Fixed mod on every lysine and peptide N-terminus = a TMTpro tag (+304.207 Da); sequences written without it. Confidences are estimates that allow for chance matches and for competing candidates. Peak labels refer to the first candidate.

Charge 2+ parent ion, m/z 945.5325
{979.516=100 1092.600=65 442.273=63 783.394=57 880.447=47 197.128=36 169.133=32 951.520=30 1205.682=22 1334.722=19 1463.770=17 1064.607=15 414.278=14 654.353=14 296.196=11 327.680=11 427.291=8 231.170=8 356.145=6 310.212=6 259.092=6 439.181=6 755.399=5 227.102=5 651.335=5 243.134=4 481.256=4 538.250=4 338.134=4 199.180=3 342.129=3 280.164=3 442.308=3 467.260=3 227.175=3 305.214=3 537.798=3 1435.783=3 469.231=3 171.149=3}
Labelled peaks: y2 +VL = 231.170; y4 +PV = 427.291; b1 +H = 442.273; b3 +PD = 654.353; b4 +E = 783.394; b5 +P = 880.447; b6 +V = 979.516; b7 +L = 1092.600; b8 +L = 1205.682; b9 +E = 1334.722; b10 +E = 1463.770; b7-H2O++ = 537.798; a1 = 414.278; a4 = 755.399; a6 = 951.520; a7 = 1064.607; a10 = 1435.783; internal PV-CO = 169.133; internal PV = 197.128; internal LL-CO = 199.180; internal EP = 227.102; internal LL = 227.175; internal LE = 243.134; internal EE = 259.092; internal PVV = 296.196; internal PVL = 310.212; internal EEP-H2O = 338.134; internal PDE = 342.129; internal EEP = 356.145; internal PDEP = 439.181; internal LEEP = 469.231; internal PDEPV = 538.250; internal PDEPVL = 651.335; intact tag = 305.214
Candidate peptides:
* HPDEPVLLEEPVVL (very strong)
Elemental formula: C81[13C]7H141N17[15N]2O26 | Precursor error: +1.8 ppm | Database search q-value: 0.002 | Measured neutral mass: 1889.050 Da | Specificity: one end was not made by the enzyme | Order not fixed by the main ion series: P2-D3, P11-V12, V13-L14

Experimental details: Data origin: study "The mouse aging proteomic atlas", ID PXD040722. The sample was obtained from Mus musculus. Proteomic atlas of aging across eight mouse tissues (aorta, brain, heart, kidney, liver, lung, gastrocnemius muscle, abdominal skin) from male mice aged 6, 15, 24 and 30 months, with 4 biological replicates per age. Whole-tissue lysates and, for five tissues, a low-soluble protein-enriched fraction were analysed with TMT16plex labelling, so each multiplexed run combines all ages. Sample conditions: strain: C57BL/6J; genotype: wild type; mixed in run: ages 6, 15, 24 and 30 months. The enzyme used for digestion was trypsin. MS/MS acquired on Orbitrap Fusion Lumos.